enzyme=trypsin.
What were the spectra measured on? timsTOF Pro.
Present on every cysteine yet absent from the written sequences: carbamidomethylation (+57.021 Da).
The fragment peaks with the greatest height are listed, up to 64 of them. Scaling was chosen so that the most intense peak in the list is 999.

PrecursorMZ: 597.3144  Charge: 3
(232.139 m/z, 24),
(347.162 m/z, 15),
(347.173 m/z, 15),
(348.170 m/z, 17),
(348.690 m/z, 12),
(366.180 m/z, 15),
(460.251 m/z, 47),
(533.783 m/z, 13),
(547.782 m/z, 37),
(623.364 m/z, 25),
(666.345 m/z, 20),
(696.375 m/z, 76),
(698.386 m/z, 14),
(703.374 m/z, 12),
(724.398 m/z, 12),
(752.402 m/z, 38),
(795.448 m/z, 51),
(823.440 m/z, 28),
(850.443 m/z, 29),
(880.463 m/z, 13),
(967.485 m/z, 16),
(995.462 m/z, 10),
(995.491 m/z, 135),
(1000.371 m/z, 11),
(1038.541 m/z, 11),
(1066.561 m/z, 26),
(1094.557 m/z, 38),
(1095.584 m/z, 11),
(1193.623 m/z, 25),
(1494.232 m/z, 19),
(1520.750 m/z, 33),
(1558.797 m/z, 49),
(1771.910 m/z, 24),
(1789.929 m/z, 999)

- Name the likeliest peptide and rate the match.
    IRPQGAEAGDVVHLDGR | 99%

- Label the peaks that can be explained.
    1789.929 parent
  995.491 b10
  696.375 y6
  795.448 y7
  1558.797 b15
  460.251 y4
  752.402 b7
  1094.557 b11
  547.782 b11++
  1520.750 y15
  823.440 b8
  1066.561 a11
  623.364 b6
  1193.623 b12
  232.139 y2
  967.485 y9
  347.173 y3
  880.463 b9
  348.690 y6++
  1038.541 y10